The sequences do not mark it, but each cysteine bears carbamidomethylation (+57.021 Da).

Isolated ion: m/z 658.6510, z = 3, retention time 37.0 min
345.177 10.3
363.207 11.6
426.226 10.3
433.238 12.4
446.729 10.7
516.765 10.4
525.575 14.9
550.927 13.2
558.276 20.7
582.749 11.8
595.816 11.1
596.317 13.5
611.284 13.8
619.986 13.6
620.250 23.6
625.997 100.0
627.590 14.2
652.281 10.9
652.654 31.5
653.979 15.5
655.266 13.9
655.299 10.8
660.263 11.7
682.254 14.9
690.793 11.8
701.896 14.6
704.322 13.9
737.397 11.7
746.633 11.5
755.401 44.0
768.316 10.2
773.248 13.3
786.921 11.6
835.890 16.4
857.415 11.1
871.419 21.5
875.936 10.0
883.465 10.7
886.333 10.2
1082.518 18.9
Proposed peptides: {"RFS[+79.9663]ALEQGIHPPQAQSK": 0.90}
Elemental formula: C83H133N26O28P
Theoretical neutral mass: 1972.9520 Da
Precursor error: -10.6 ppm
Bonds covered: 6 of 16
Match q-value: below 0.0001
Protein match: Lymphocyte activation gene 3 protein (LAG3, P18627)
Position in protein: 482-498
Taxon: Homo sapiens
Measured neutral mass: 1972.931 Da
Residues the ladder does not order: R1-F2, S3-L5, Q7-I9, P11-Q13, A14-K17
Ions assigned:
precursor-H3PO4+++	626.00
y7	755.40
precursor-H2O+++	652.65
b9	1082.52
y15++	835.89
y11++ iso1	596.32
y4	433.24
y7-H2O	737.40
y15-H3PO4++	786.92
y11++	595.82
b5	655.30
y8++	446.73
y3-NH3	345.18

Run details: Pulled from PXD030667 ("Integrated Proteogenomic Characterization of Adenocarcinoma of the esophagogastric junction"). Origin (species): Homo sapiens. Proteins were cut into peptides with trypsin. MS/MS acquired on autoflex.